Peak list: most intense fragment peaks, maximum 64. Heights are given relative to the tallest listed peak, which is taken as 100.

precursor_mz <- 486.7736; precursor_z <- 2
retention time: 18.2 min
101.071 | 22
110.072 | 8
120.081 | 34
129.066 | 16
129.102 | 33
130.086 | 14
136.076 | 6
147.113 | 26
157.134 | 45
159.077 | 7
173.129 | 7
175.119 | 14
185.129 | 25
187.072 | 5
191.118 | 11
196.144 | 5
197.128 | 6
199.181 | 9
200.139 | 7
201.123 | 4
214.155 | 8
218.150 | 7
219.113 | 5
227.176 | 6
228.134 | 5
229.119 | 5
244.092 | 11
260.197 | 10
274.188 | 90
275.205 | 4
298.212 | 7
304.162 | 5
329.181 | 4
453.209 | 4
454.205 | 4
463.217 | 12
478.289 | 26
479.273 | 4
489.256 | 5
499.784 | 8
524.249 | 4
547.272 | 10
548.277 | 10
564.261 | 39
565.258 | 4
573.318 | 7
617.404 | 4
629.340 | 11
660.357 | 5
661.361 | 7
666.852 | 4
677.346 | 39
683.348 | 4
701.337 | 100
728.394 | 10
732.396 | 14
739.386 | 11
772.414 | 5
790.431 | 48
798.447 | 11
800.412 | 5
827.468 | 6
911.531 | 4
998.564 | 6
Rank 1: QLALAEEAK
Chance of being right: 0.90
Modified residues: none
Calculated monoisotopic mass: 971.5288 Da
Bonds covered: 4 of 8
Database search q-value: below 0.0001
Source protein: peptidylprolyl isomerase (Celly_0268, F0RH65)
Location: 237-245
Protein's organism: Cellulophaga lytica
Ion assignments: 147.113 y1, 218.150 y2, 547.272 y5, 660.357 y6, 129.102 y1-H2O, 130.086 y1-NH3, 200.139 y2-H2O, 201.123 y2-NH3, 329.181 y3-H2O, 101.071 a1, 214.155 a2
Apparently also in the isolation window: GADAFSLSEHVAKK (3+), giving 129.066 b2, 244.092 b3, 275.205 y2, 798.447 y7, 911.531 y8, 998.564 y9

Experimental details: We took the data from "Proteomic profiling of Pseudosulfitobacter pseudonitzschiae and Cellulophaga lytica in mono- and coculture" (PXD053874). The study's record names Cellulophaga lytica and Pseudosulfitobacter pseudonitzschiae. The sample: material: cells from agar colonies; medium: RMAR agar (1.2% agar). Proteins were cut into peptides with trypsin. Spectra were acquired by HCD fragmentation; the instrument was Orbitrap Exploris 480.